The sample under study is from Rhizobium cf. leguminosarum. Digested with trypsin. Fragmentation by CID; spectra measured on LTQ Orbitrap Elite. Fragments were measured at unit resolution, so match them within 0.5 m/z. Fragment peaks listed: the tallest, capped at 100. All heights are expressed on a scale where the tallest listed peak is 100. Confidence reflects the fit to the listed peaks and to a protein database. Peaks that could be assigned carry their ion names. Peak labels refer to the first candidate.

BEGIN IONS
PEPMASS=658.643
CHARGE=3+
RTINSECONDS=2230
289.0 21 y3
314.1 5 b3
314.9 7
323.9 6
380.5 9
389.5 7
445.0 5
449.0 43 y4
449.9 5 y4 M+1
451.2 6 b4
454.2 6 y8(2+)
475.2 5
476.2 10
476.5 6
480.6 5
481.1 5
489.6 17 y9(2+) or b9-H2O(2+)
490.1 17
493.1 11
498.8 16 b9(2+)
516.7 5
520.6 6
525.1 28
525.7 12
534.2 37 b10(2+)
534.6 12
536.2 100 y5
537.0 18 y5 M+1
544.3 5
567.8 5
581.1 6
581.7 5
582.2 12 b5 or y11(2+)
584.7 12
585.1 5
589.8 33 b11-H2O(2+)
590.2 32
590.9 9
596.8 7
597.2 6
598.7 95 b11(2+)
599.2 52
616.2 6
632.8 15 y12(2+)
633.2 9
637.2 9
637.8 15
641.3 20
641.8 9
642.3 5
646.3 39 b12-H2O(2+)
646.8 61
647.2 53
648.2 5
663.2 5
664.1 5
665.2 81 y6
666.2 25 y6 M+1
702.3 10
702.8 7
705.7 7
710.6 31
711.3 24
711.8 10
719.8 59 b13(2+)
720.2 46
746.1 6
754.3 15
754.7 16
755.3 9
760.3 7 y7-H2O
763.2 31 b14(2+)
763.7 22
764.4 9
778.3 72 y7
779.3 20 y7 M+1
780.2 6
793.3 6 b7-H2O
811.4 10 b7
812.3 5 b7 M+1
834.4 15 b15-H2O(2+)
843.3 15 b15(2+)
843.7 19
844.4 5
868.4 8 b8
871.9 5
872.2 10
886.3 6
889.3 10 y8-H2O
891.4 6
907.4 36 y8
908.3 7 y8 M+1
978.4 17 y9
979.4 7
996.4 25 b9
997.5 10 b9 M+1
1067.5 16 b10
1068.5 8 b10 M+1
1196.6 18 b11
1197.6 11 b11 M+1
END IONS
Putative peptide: LTVHMQTGQAELESC[+57.0215]GGR, probability 0.99
PTMs: carbamidomethylation on C15
Explained intensity: 56%
Bonds covered: 12 of 17
Stretches of unproven order: L1-V3, M5-Q6, G16-R18